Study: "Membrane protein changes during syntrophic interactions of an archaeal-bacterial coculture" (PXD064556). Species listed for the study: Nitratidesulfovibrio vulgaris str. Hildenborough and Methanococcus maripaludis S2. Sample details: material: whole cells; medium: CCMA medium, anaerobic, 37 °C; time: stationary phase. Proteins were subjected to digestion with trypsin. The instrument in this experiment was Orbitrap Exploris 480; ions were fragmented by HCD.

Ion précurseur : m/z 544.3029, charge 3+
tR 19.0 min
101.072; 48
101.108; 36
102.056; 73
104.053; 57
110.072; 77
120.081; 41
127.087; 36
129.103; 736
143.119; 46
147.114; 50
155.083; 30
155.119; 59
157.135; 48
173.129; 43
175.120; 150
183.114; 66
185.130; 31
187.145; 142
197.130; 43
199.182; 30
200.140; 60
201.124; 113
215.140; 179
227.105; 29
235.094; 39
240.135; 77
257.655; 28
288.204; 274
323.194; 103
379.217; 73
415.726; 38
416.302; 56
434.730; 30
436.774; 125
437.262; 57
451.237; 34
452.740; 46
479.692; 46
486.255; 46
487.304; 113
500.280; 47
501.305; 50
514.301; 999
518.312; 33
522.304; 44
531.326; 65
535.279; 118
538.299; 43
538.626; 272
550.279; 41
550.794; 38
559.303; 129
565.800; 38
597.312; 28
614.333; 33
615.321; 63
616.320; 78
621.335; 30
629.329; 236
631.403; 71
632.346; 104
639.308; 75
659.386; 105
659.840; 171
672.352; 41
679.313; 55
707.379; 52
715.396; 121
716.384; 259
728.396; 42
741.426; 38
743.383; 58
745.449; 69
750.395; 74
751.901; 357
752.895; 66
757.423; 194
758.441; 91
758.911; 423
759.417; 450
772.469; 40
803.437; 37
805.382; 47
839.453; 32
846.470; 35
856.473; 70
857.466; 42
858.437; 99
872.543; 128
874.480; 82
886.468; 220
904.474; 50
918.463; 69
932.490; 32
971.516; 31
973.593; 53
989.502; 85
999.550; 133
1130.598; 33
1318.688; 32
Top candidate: KALSTMLEKDPEIR (confident)
Mods: none
Chemical formula: C70H123N19O23S
Calculated monoisotopic mass: 1629.8760 Da
Mass error: +6.7 ppm
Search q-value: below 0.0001
Protein match: Protein-glutamate methylesterase/protein-glutamine glutaminase 2 (cheB2, P62637)
Species: Nitratidesulfovibrio vulgaris
Residues the ladder does not order: P11-E12
Ions assigned: a1 = 101.108, Imm-E = 102.056, Imm-M = 104.053, internal-AL-CO = 157.135, internal-LS-CO = 173.129, y1 = 175.120, b2-NH3 = 183.114, internal-AL = 185.130, b2 = 200.140, internal-LS = 201.124, internal-PE = 227.105, y4 2+ = 257.655, y2 = 288.204, y6 2+ = 379.217, y7-H2O 2+ = 434.730, internal-LEKD = 486.255, y8 2+ = 500.280, b5 = 501.305, y4 = 514.301, prec-H2O 3+ = 538.299, prec-NH3 3+ = 538.626, b10-NH3 2+ = 550.794, b10 2+ = 559.303, y9 2+ = 565.800, b6-H2O = 614.333, b6-NH3 = 615.321, y10 2+ = 616.320, y5 = 629.329, b6 = 632.346, y11 2+ = 659.840, b12 2+ = 672.352, y12-H2O 2+ = 707.379, y12 2+ = 716.384, y13-NH3 2+ = 743.383, y13 2+ = 751.901, y6 = 757.423, b8 = 874.480, y7 = 886.468, y8 = 999.550, y9 = 1130.598